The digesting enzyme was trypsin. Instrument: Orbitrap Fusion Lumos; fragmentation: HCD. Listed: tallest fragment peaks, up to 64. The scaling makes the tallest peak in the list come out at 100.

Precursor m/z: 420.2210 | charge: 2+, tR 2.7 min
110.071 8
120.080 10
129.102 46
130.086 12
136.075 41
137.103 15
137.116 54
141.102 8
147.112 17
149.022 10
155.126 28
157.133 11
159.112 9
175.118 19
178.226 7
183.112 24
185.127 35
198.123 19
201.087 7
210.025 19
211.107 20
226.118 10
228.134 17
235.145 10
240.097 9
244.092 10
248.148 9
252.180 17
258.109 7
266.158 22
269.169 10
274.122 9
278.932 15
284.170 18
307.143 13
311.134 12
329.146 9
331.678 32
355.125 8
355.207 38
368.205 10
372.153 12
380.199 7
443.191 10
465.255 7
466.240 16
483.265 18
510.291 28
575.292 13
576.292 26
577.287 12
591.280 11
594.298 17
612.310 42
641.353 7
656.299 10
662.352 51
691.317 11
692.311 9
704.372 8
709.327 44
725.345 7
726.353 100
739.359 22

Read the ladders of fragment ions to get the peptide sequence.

The precursor appears at m/z 420.2210 with charge 2+; its neutral mass is 838.427 Da.

Take water plus a proton (19.018) as the start and read the y series from the C-terminus:
y1 155.126: +136.108 = K(+8.01)
y2 284.170: +129.044 = E
y3 355.207: +71.037 = A
y4 483.265: +128.058 = Q
y5 612.310: +129.045 = E
y6 726.353: +114.043 = N
Remaining mass between the last y ion and MH+: 113.08 = L/I

Peptide: LNEQAEK[Label:13C(6)15N(2)] | calculated mass: 838.428 Da. Telling L from I takes more than these masses.

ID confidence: confident
Peak identities: y6 = 726.353, y1-H2O = 137.116, y6-NH3 = 709.327, y5 = 612.310, y3 = 355.207, y1 = 155.126, y2-H2O = 266.158, b2-NH3 = 211.107, y4 = 483.265, y2 = 284.170, y5-H2O = 594.298, b2 = 228.134, y4-NH3 = 466.240, int(EQA-H2O) = 311.134, int(NEQ) = 372.153, int(NEQA) = 443.191, int(EQA) = 329.146, y4-H2O = 465.255